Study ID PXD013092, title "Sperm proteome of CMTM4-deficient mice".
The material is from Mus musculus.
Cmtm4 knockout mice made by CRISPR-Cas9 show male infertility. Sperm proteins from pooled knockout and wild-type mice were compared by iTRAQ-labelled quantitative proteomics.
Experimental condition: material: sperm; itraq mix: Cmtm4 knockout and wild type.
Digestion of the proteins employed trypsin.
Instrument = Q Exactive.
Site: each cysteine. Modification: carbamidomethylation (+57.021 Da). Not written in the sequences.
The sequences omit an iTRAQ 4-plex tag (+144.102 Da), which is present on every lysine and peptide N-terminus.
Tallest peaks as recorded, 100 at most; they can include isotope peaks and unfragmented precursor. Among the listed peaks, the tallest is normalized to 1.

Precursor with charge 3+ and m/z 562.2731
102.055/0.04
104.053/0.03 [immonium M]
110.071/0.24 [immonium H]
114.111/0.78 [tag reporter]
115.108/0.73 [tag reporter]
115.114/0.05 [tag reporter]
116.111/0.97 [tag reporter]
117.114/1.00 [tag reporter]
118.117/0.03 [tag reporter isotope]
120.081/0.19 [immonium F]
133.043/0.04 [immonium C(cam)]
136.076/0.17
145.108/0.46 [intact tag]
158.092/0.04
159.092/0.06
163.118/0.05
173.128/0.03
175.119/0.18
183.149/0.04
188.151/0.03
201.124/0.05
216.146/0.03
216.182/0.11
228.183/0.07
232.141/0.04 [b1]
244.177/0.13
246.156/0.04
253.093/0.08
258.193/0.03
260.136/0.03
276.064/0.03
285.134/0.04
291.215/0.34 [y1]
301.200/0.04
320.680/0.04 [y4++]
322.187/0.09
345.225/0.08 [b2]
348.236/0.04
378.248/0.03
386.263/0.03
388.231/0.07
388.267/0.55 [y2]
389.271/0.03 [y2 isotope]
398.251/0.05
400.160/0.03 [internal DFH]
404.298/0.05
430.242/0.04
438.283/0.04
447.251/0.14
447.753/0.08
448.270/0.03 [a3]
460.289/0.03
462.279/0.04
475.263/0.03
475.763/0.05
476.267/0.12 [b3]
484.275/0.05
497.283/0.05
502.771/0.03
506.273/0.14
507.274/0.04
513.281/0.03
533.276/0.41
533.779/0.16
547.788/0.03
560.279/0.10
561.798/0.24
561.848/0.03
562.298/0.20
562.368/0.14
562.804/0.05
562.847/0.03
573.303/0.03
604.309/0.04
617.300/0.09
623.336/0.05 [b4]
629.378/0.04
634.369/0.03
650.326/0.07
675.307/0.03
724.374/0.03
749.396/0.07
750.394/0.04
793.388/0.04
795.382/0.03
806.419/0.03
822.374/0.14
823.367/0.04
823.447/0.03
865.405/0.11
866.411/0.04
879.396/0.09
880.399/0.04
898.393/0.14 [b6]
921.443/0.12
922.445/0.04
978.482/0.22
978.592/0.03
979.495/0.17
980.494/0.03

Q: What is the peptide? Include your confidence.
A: SLMFCDFHDPK (prob. 0.99)

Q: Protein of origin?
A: Dynein axonemal heavy chain 7 (Dnah7b, L7N1Y0), residues 2311 to 2321 (not unique: other genes encoding it, 2).

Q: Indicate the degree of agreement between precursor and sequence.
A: The error is -1.1 ppm relative to the theoretical m/z of 562.2737.